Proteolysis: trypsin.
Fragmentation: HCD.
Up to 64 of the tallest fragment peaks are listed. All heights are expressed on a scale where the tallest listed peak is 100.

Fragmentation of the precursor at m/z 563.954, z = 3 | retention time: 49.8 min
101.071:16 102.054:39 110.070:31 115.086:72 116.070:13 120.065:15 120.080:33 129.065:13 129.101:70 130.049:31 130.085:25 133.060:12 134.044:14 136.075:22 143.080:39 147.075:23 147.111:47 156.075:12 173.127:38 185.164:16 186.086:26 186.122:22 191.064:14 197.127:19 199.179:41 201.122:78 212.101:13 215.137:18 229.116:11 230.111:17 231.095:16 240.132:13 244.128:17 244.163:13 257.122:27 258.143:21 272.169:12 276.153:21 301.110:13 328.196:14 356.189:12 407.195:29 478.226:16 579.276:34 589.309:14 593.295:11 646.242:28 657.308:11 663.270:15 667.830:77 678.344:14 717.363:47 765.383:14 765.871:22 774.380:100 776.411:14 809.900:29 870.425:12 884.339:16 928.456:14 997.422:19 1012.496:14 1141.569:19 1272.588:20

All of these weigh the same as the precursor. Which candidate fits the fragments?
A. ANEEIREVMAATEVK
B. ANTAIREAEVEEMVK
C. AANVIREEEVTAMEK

Best fit: C
Ion types: b and y; matched: 3 for A, 4 for B and 14 for C.

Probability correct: 99%
Annotation:
147.111,y1
276.153,y2
407.195,y3
478.226,y4
579.276,y5
678.344,y6
667.830,y11²⁺
717.363,y12²⁺
774.380,y13²⁺
809.900,y14²⁺
143.080,b2
257.122,b3
356.189,b4
1012.496,b9
129.101,y1-H2O
130.085,y1-NH3
258.143,y2-H2O
765.383,y13-H2O²⁺
765.871,y13-NH3²⁺
115.086,a2
328.196,a4
173.127,VT-CO internal
186.086,AN internal
201.122,VT internal
229.116,EV internal
102.054,E immonium